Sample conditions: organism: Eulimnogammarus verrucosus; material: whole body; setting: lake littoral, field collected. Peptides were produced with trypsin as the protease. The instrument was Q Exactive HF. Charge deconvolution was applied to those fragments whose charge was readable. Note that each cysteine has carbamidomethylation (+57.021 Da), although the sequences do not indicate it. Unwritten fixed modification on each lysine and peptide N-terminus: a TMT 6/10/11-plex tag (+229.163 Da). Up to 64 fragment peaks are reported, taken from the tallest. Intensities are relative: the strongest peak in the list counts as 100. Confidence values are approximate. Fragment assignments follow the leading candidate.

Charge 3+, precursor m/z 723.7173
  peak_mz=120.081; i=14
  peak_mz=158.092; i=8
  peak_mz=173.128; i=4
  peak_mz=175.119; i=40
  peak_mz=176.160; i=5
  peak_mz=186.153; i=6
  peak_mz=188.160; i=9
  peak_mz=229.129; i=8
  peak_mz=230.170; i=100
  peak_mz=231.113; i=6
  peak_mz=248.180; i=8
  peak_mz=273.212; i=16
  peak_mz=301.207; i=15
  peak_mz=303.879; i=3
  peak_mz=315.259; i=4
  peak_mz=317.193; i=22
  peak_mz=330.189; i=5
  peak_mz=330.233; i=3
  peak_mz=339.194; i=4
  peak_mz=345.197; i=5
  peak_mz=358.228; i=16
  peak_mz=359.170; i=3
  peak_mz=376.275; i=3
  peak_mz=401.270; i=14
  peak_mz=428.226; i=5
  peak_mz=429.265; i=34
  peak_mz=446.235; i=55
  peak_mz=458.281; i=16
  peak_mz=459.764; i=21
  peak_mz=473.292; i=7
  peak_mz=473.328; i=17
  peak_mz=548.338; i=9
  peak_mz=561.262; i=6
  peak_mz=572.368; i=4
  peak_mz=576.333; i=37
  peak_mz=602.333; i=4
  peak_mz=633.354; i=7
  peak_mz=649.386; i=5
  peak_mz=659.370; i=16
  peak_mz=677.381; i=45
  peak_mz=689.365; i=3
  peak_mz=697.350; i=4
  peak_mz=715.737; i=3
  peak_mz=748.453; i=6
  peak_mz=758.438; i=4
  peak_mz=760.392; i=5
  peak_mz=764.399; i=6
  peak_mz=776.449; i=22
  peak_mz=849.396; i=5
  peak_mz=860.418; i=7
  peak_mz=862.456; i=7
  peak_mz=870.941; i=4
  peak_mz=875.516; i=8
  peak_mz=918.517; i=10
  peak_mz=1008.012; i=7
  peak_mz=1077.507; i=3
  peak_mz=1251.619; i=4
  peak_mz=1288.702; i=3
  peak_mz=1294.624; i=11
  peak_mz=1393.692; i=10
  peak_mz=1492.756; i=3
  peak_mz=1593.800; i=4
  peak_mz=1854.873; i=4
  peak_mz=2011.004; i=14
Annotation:
- y(1), 175.119
- b(1), 301.207
- b(2), 358.228
- b(5), 677.381
- y(1)-NH3, 158.092
- b(5)-H2O, 659.370
- a(1), 273.212
- a(2), 330.233
- a(5), 649.386
- cleaved tag, 230.170
Ranking:
1) AGGVYNMVVTRDTSRASR (0.90)
Calculated monoisotopic mass: 2168.1323 Da
Precursor mass error: -1.0 ppm
Explained intensity: 35%
Bond coverage: 4 of 17
Residues whose order the peaks leave open: G3-Y5, N6-S17